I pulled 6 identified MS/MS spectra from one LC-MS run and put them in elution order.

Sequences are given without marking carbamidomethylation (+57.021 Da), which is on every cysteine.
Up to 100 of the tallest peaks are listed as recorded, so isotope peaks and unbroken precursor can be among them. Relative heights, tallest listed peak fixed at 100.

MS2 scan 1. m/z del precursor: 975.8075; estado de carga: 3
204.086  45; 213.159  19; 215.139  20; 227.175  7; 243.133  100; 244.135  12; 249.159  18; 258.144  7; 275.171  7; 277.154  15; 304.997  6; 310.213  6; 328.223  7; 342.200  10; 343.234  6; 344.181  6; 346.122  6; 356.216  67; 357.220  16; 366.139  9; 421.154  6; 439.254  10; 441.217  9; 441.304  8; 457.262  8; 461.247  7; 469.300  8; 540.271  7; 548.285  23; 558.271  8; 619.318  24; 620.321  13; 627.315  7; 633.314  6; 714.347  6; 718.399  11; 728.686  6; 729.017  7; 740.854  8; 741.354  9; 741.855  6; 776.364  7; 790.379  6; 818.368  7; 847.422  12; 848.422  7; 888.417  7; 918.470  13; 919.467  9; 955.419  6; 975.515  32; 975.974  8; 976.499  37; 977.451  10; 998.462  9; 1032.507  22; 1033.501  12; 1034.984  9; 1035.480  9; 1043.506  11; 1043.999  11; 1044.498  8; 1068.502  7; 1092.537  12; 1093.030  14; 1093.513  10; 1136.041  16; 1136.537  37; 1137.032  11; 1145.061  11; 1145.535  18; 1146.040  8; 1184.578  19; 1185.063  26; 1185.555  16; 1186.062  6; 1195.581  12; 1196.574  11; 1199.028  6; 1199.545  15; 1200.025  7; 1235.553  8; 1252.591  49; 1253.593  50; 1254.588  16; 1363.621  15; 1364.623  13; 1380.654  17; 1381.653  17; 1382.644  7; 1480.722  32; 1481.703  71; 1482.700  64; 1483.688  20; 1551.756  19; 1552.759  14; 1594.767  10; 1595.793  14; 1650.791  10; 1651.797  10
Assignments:
y3+	343.234
y7+	818.368
y8+	955.419
y9+	1068.502
y13+	1480.722
y13++	740.854
y14+	1551.756
y14++	776.364
y15+	1650.791
y19++	1092.537
y20++	1136.041
y21++	1184.578
b2+	213.159
b3+	342.200
b5+	558.271
y18-H2O++	1034.984
b5-H2O+	540.271
y13++ iso1	741.354
y13++ iso2	741.855
y18-H2O++ iso1	1035.480
y19++ iso1	1093.030
y20++ iso1	1136.537
y20++ iso2	1137.032
y14+ iso1	1552.759
y15+ iso1	1651.797
Ranked matches:
  VIETDPSPYCIVAPDTVIHCEGEPVK [near certain]
Calculated mass: 2924.3936 Da
Explained intensity: 20%
Residues whose order the peaks leave open: V1-I2, T4-D5, P8-I11, P14-V17, C20-E23, P24-K26

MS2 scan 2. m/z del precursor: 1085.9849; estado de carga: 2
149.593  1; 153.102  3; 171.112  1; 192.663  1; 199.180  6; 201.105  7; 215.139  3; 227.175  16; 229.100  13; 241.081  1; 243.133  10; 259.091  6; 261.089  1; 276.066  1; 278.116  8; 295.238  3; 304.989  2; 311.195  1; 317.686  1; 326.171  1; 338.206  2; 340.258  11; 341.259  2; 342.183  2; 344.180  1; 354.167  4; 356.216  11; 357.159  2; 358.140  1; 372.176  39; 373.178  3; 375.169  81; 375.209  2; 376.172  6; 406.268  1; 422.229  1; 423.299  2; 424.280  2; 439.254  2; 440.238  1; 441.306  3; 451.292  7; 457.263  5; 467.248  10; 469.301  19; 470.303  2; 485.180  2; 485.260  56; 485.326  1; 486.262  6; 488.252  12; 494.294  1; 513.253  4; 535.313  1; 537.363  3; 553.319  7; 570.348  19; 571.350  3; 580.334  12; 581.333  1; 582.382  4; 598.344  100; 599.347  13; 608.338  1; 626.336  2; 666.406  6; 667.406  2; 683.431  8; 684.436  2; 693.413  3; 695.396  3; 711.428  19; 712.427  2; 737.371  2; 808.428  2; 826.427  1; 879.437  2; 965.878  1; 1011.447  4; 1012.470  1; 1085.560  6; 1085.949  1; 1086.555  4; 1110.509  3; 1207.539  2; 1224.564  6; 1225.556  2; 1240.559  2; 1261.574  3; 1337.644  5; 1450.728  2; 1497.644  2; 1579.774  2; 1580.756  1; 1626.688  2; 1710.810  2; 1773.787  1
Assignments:
y4+	494.294
y5+	608.338
y6+	737.371
y8+	1011.447
y9+	1110.509
y10+	1224.564
y11+	1337.644
y12+	1450.728
y13+	1579.774
y14+	1710.810
y10-NH3+	1207.539
Ranked matches:
  GQCDMELINVCNENSLFK [very likely]
Calculated mass: 2169.9493 Da
Explained intensity: 5%
Residues whose order the peaks leave open: G1-D4, C11-N12, S15-K18

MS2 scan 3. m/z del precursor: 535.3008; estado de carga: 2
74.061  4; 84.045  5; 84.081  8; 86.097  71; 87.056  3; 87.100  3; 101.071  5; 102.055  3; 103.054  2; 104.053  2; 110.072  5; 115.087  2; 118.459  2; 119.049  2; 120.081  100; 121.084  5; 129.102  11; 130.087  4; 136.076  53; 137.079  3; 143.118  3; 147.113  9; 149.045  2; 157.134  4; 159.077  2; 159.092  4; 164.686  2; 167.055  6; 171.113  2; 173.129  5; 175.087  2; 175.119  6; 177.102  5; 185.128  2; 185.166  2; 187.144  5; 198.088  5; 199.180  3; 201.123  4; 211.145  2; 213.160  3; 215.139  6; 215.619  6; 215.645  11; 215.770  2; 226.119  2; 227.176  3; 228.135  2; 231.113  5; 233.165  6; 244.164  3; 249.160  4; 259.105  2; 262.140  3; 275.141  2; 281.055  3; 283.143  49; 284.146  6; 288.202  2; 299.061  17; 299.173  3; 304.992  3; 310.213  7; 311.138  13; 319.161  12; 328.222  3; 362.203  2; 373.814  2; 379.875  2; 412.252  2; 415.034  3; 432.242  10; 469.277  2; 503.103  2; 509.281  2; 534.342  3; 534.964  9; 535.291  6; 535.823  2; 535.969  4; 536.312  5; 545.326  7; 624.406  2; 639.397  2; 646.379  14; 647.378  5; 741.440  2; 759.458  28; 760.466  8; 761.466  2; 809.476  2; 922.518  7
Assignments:
y1+	147.113
y2+	262.140
y3+	319.161
y4+	432.242
y5+	545.326
y6+	646.379
y7+	759.458
y8+	922.518
b2+	311.138
y1-H2O+	129.102
y1-NH3+	130.087
y7-H2O+	741.440
a2+	283.143
int. LG-CO	143.118
int. LG	171.113
int. LT-CO	187.144
int. LL-CO	199.180
int. LT	215.139
int. LL	227.176
int. LTL-H2O	310.213
int. LTL	328.222
immonium T	74.061
immonium K-NH3	84.081
immonium L/I	86.097
immonium F	120.081
immonium Y	136.076
immonium L/I iso1	87.100
immonium F iso1	121.084
immonium Y iso1	137.079
a2+ iso1	284.146
y6+ iso1	647.378
y7+ iso1	760.466
y7+ iso2	761.466
Ranked matches:
  FYLTLLGDK [near certain]
Calculated mass: 1068.5855 Da
Explained intensity: 69%
Residues whose order the peaks leave open: none

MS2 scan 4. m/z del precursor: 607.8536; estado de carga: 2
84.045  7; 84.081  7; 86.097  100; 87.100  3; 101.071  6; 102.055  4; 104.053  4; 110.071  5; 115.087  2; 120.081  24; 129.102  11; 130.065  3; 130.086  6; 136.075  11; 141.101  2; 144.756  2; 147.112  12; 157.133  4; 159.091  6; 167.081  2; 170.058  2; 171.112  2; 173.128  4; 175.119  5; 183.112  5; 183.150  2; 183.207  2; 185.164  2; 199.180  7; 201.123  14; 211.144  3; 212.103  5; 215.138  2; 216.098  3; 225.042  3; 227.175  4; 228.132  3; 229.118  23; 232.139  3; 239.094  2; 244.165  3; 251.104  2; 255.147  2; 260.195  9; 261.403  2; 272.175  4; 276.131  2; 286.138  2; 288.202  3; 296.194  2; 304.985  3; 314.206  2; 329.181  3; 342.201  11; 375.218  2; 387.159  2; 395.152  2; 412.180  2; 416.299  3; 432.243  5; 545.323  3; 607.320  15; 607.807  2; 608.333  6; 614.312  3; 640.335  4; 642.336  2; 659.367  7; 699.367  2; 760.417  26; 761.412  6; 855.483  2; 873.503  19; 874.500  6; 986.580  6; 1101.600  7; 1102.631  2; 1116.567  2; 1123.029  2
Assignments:
y1+	147.112
y2+	260.195
y3+	375.218
y4+	432.243
y5+	545.323
y6+	659.367
y7+	760.417
y8+	873.503
y9+	986.580
y10+	1101.600
b2+	229.118
b3+	342.201
y1-H2O+	129.102
y1-NH3+	130.086
y6-NH3+	642.336
y8-H2O+	855.483
a2+	201.123
a3+	314.206
int. LG	171.112
int. IL-CO	199.180
int. LT	215.138
int. TN	216.098
int. IL	227.175
int. NL	228.132
int. LGD	286.138
int. LTN	329.181
immonium K-NH3	84.081
immonium L/I	86.097
immonium L/I iso1	87.100
y8+ iso1	874.500
Ranked matches:
  LDILTNLGDLK [near certain]
Calculated mass: 1213.6918 Da
Explained intensity: 61%
Residues whose order the peaks leave open: none

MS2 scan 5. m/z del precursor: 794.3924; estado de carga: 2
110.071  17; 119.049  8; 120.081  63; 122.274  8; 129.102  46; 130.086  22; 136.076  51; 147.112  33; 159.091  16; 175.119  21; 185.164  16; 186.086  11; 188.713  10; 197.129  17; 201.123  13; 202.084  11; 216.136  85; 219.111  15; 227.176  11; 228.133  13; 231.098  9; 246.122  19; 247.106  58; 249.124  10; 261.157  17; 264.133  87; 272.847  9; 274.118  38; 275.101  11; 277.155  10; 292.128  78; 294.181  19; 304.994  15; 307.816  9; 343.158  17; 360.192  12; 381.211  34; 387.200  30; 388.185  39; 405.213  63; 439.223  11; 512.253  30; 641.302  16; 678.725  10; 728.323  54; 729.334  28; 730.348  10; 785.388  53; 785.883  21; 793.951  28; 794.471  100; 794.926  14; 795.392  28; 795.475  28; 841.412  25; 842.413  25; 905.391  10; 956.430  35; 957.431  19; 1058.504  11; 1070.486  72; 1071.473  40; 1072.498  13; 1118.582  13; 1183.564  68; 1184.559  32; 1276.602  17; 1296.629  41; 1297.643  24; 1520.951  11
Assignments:
y1+	147.112
y2+	294.181
y3+	381.211
y4+	512.253
y5+	641.302
y6+	728.323
y7+	841.412
y8+	956.430
y9+	1070.486
y10+	1183.564
y11+	1296.629
y12++	730.348
b2+	292.128
b3+	405.213
y1-H2O+	129.102
y1-NH3+	130.086
y2-NH3+	277.155
b2-H2O+	274.118
b2-NH3+	275.101
b3-H2O+	387.200
b3-NH3+	388.185
b9-H2O+	1058.504
b11-H2O+	1276.602
a2+	264.133
prec-H2O++	785.388
int. IS	201.123
int. LL	227.176
int. LN	228.133
int. LND	343.158
immonium F	120.081
immonium Y	136.076
prec-H2O++ iso1	785.883
y7+ iso1	842.413
y8+ iso1	957.431
y10+ iso1	1184.559
y11+ iso1	1297.643
Ranked matches:
  QYLLNDISEMSFK [near certain]
Calculated mass: 1586.7650 Da
Explained intensity: 63%
Residues whose order the peaks leave open: none

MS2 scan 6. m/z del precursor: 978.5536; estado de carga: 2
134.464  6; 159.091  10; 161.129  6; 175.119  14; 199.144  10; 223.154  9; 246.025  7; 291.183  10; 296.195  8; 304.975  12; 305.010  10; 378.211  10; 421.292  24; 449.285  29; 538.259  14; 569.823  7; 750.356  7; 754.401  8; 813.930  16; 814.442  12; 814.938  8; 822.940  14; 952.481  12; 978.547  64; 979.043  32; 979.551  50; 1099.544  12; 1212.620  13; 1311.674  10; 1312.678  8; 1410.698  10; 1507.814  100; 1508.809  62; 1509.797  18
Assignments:
y1+	175.119
y4+	538.259
y8+	952.481
y9+	1099.544
y10+	1212.620
y11+	1311.674
y13+	1507.814
y13++	754.401
y14++	822.940
b2+	199.144
b4+	449.285
y14-H2O++	813.930
y14-NH3++	814.442
a4+	421.292
prec++	978.547
int. PVV	296.195
y14-NH3++ iso1	814.938
prec++ iso1	979.043
prec++ iso2	979.551
y11+ iso1	1312.678
y13+ iso1	1508.809
Ranked matches:
  VVIHPVVLFSIVDSFER [near certain]
Calculated mass: 1955.0880 Da
Explained intensity: 81%
Residues whose order the peaks leave open: P5-V6, S10-D13, S14-E16

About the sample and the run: Proteins were digested with trypsin. Fragment spectra were generated by HCD and measured on Q Exactive HF-X.